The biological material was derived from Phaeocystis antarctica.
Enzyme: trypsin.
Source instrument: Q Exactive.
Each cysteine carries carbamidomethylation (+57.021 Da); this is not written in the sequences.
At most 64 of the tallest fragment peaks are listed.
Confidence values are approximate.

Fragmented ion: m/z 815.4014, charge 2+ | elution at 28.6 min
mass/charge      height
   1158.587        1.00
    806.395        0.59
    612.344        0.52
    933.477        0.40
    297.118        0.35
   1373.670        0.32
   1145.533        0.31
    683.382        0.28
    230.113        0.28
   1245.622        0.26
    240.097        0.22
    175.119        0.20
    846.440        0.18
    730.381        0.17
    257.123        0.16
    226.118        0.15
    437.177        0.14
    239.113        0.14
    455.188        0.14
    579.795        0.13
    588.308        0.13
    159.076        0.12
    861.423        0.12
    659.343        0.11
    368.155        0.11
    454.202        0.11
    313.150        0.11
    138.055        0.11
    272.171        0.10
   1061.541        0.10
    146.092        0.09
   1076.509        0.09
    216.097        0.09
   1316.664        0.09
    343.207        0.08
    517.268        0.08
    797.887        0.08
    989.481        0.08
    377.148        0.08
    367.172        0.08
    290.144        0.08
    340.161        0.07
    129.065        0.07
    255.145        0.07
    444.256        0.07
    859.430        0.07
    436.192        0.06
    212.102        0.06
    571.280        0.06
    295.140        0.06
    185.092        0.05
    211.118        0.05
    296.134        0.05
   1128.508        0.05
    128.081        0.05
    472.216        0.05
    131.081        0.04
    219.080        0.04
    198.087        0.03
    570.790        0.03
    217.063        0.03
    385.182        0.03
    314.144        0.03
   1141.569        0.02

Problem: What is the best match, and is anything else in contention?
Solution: QQGASPQSYAPATAPR (99%)

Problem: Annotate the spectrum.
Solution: 129.065 int GA | 131.081 int AS-CO | 159.076 int AS | 175.119 y(1) | 185.092 int SP | 198.087 int QS-H2O | 216.097 int QS | 226.118 int PQ | 239.113 b(2)-H2O | 240.097 b(2)-NH3 | 255.145 y(2)-NH3 | 257.123 b(2) | 272.171 y(2) | 295.140 int SPQ-H2O | 296.134 b(3)-H2O | 297.118 b(3)-NH3 | 313.150 int SPQ | 314.144 b(3) | 343.207 y(3) | 367.172 b(4)-H2O | 368.155 b(4)-NH3 | 385.182 b(4) | 444.256 y(4) | 454.202 b(5)-H2O | 455.188 b(5)-NH3 | 472.216 b(5) | 570.790 y(11)-H2O++ | 571.280 y(11)-NH3++ | 579.795 y(11)++ | 612.344 y(6) | 683.382 y(7) | 806.395 prec-H2O++ | 846.440 y(8) | 933.477 y(9) | 1061.541 y(10) | 1141.569 y(11)-NH3 | 1158.587 y(11) | 1245.622 y(12) | 1316.664 y(13) | 1373.670 y(14)

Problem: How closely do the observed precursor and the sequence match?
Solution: From the calculated m/z, 815.4026, an error of -1.5 ppm follows.

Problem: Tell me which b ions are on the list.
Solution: b2, b3, b4 and b5.

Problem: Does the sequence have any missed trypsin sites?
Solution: None present.